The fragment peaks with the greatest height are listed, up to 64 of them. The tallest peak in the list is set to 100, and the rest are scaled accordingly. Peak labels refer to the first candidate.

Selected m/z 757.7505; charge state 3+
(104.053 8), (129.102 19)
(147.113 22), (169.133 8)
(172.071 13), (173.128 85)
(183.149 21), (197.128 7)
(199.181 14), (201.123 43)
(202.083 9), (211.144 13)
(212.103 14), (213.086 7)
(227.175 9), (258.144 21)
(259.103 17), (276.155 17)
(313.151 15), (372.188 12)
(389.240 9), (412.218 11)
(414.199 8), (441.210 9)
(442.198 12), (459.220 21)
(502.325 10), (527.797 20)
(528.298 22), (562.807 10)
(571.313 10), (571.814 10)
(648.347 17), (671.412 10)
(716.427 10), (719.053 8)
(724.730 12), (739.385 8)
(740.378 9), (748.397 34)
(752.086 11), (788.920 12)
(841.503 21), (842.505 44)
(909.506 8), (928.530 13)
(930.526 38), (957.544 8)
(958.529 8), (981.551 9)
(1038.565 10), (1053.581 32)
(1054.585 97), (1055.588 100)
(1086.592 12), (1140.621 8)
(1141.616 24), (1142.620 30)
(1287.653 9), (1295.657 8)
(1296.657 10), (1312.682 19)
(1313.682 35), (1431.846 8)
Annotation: 147.11 -> y1 | 671.41 -> y6 | 1431.85 -> y13 | 716.43 -> y13^2 | 930.53 -> y17^2 | 1086.59 -> y20^2 | 724.73 -> y20^3 | 197.13 -> b2 | 412.22 -> b4 | 129.10 -> y1-H2O | 169.13 -> a2 | 752.09 -> prec-NH3^3 | 104.05 -> immonium M
Suggested sequence: VPNTPLSMPLAQHTLPLVNTK 0.90
Modified residues: none; Error: -7.0 ppm; Intensity explained: 15%; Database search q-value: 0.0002; Measured neutral mass: 2270.230 Da; Order not fixed by the main ion series: N3-T4, P5-M8, P9-L15, P16-T20
Likely co-fragmented peptide: SLGNSPDPLELIEK/2 at m/z 756.40, with 201.12 -> b2 | 258.14 -> b3 | 276.16 -> y2 | 372.19 -> b4 | 389.24 -> y3 | 459.22 -> b5 | 502.33 -> y4 | 841.50 -> y7 | 1053.58 -> y9 | 1140.62 -> y10

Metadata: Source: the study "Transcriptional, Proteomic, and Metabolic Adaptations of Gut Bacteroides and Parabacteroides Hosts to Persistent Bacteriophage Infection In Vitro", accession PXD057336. The digest was prepared with trypsin. Setup: Orbitrap Exploris 480, HCD.